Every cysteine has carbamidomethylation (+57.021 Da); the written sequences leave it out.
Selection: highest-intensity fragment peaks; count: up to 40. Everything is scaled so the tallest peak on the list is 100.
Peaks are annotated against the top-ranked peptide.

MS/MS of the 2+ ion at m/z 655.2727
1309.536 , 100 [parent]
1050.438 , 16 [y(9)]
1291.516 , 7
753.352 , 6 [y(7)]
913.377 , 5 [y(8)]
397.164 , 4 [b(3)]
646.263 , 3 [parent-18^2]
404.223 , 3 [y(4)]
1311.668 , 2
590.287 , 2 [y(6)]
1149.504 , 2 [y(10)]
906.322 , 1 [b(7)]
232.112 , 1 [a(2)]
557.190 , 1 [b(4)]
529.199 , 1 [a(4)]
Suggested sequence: CVHCYADASAR
Estimated confidence: 99%
Mods: only the fixed ones
Chemical formula: C52H80N18O18S2
Precursor error: -2.4 ppm
Share of listed intensity explained: 94%
Cleavages seen: 6 of 10
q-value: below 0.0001
Source protein: Pre-heme d1 synthase (Amuc_0791, B2UQ90)
Order not fixed by the main ion series: A6-D7, A8-R11

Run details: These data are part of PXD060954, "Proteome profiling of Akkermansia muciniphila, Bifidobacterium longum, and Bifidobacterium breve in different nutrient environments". This one is from Akkermansia muciniphila ATCC BAA-835. Experimental condition: strain: ATCC BAA-835; treatment: monoculture; medium: BHI base medium; material: cell pellet; time: 24 h. Digestion: trypsin. Source instrument: timsTOF Pro.